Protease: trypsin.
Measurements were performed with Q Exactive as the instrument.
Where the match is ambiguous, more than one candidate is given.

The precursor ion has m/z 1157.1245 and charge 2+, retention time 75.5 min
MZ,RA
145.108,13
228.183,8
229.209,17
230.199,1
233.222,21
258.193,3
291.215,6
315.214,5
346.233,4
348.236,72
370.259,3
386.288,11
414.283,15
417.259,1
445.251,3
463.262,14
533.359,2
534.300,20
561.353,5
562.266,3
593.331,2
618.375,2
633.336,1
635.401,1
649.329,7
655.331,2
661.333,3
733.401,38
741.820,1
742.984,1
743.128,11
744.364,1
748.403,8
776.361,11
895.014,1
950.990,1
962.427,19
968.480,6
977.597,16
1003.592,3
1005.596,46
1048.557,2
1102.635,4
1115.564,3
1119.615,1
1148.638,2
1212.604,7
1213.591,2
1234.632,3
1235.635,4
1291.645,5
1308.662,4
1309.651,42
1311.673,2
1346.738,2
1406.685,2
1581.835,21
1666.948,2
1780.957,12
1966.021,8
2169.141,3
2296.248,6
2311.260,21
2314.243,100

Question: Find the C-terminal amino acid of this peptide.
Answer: K, lysine.

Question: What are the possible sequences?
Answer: (+144.10)-IGVFGDK(+144.10)PPFGYVDANGK(+144.10)
Assignment confidence: 90%

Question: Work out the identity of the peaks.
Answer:
- whole tag, 145.11
- a1, 230.20
- b1, 258.19
- y1, 291.22
- b2, 315.21
- y2, 348.24
- a3, 386.29
- b3, 414.28
- y3-NH3, 445.25
- a4, 533.36
- b4, 561.35
- PPFGY internal, 562.27
- b5, 618.38
- PPFGYV internal, 661.33
- b6, 733.40
- a7, 977.60
- b7, 1005.60
- b8, 1102.64
- y11-NH3, 1291.65
- y11, 1308.66
- b14, 1780.96
- b16, 1966.02

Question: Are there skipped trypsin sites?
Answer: None were missed.

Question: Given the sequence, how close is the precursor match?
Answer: theoretical_mz=1157.1338; error=-8.0 ppm.